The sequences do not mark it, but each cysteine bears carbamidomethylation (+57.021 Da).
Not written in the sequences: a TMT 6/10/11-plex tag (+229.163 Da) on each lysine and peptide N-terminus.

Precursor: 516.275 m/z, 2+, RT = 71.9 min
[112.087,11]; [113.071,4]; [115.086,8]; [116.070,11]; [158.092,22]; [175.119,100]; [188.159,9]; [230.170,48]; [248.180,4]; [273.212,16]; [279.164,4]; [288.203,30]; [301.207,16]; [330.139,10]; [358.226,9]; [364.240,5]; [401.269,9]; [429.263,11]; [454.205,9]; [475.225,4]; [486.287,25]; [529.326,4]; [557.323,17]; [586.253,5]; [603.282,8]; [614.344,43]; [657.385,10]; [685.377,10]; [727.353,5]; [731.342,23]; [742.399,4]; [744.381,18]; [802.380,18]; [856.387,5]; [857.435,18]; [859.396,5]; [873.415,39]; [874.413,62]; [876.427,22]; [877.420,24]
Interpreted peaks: 175.119: y1 +R, 475.225: y5, 603.282: y7 +GA, 731.342: y9 +GA, 301.207: b1 +A, 358.226: b2 +G, 429.263: b3 +A, 486.287: b4 +G, 557.323: b5 +A, 614.344: b6 +G, 685.377: b7 +A, 742.399: b8 +G, 857.435: b9 +D, 158.092: y1-NH3, 330.139: y3-NH3, 586.253: y7-NH3, 273.212: a1, 401.269: a3, 529.326: a5, 657.385: a7, 112.087: R-NH3 immonium, 230.170: tag ion
Sequence: AGAGAGAGDR, 99%
Modified residues: only the fixed ones; Formula: C38[13C]4H71N14[15N]O15; Matched intensity: 60%; Cleavages seen: 9 of 9; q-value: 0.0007

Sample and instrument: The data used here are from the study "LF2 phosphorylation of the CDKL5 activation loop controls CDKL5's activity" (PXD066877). Species sampled: Chlamydomonas reinhardtii. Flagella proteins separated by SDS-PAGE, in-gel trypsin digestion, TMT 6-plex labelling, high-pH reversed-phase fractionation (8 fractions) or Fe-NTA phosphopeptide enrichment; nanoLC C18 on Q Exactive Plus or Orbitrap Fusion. Enzymatic digestion was performed using trypsin. The data were collected using HCD fragmentation.